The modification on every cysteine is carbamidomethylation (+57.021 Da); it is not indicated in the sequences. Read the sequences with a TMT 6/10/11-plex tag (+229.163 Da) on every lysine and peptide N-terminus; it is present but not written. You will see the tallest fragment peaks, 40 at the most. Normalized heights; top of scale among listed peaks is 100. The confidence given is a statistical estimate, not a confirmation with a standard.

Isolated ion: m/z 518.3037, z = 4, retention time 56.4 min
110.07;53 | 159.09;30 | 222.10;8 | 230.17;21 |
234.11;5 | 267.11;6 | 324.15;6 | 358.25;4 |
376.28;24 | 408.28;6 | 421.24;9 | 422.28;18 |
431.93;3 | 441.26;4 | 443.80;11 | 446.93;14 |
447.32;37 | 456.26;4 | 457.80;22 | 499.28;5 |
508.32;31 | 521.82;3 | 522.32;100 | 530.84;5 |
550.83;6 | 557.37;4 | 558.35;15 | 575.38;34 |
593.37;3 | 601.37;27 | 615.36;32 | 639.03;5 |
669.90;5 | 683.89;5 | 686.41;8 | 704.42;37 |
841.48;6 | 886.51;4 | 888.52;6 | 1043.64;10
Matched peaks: b6++ (522.32) | Imm-H (110.07) | y4 (704.42) | y2 (447.32) | y3 (575.38) | b7++ (615.36) | Imm-W (159.09) | y1 (376.28) | b5++ (457.80) | whole tag (230.17) | b4++ (422.28) | y3-NH3 (558.35) | b6 (1043.64) | y5++ (421.24) | y4-H2O (686.41) | y5 (841.48) | internal WH (324.15) | internal HE (267.11) | b9+++ (499.28) | b8++ (683.89) | b3++ (358.25) | b8+++ (456.26) | y3-H2O (557.37)
Hits: {"GKAQAEWHEQAK": "99%"}
PTMs: only the fixed ones | Chemical formula: C84[13C]12H151N22[15N]3O25 | Calculated monoisotopic mass: 2069.1627 Da | Source protein: Major membrane immunogen, membrane-anchored lipoprotein (Dhaf_1503, B8FP30) | Protein positions: 230-241 | Protein's organism: Desulfitobacterium hafniense | Measured neutral mass: 2069.186 Da

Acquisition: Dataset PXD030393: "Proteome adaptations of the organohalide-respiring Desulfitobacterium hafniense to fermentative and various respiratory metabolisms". Sample: Desulfitobacterium hafniense DCB-2. Recorded for this sample: strain: DCB-2; material: cells; extract: OFF-Gel peptide fraction; fraction: 09. Peptides were produced with trypsin as the protease. Which instrument and fragmentation? Orbitrap Fusion Lumos and HCD.